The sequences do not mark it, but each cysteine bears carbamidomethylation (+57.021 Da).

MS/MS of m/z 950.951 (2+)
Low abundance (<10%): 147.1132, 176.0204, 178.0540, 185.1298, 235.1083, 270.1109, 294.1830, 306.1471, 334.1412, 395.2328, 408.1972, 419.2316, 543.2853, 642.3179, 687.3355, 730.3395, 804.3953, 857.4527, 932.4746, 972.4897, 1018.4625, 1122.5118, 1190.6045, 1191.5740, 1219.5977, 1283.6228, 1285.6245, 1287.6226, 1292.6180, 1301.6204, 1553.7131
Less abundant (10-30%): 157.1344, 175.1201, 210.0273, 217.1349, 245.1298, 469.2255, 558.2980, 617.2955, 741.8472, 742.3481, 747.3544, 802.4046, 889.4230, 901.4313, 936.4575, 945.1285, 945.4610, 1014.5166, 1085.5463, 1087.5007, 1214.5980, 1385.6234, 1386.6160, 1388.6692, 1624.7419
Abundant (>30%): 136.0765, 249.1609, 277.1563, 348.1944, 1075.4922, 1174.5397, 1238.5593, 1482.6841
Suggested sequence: LYAAPFYGESSFVMYR
Confidence: 0.99
PTMs: none
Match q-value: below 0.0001
Neutral mass: 1899.887 Da
Residues whose order the peaks leave open: L1-Y2, S11-V13, M14-Y15
What each peak is: 136.0765 -> imm. Y, 175.1201 -> y1+, 217.1349 -> internal PF-CO, 235.1083 -> internal YA, 245.1298 -> internal PF, 249.1609 -> a2+, 277.1563 -> b2+, 306.1471 -> internal YAA, 348.1944 -> b3+, 408.1972 -> internal PFY, 419.2316 -> b4+, 469.2255 -> y3+, 741.8472 -> y12++, 742.3481 -> y12++ 13C, 802.4046 -> y6+, 889.4230 -> y7+, 1018.4625 -> y8+, 1075.4922 -> y9+, 1238.5593 -> y10+, 1385.6234 -> y11+, 1386.6160 -> y11+ 13C, 1482.6841 -> y12+, 1553.7131 -> y13+, 1624.7419 -> y14+

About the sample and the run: Digested with trypsin. These spectra were measured on Q Exactive.